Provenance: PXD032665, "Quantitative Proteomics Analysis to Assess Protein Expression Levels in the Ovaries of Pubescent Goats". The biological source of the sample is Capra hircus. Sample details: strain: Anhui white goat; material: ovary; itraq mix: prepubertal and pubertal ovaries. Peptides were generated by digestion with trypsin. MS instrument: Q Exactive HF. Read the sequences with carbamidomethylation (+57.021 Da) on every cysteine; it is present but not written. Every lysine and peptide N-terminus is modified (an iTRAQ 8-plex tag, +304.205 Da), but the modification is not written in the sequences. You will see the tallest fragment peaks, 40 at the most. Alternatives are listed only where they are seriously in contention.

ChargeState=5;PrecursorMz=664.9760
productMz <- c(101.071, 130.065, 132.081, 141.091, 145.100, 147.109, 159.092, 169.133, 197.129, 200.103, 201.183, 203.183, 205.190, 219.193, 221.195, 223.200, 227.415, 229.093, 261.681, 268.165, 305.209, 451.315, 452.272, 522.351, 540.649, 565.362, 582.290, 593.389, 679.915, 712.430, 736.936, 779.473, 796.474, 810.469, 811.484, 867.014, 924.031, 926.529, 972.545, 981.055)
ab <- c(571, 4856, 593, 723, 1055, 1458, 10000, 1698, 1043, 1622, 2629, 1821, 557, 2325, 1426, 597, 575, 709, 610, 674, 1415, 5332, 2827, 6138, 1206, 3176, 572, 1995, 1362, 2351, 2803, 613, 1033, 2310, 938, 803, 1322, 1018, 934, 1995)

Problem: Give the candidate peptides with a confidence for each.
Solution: FLFVDKNFINNPVAQADWAAK
Match confidence: 0.99

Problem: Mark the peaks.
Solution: imm(W) (159.09), y2 (522.35), y1 (451.32), b2 (565.36), b7^2+ (736.94), b3 (712.43), b8^2+ (810.47), y3 (593.39), b11^2+ (981.06), internal-PV-CO (169.13), internal-AQ (200.10), cleaved tag (305.21), b6^2+ (679.92), b10^2+ (924.03), internal-PV (197.13), b5 (926.53), b11-NH3^2+ (972.55), b9^2+ (867.01), internal-NN (229.09), internal-PVA (268.17), y4 (779.47), y2^2+ (261.68), internal-PVAQAD (582.29), imm(Q) (101.07)

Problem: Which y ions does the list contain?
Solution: y1, y2, y3 and y4.

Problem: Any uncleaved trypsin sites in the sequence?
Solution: 1 left uncut: after K6.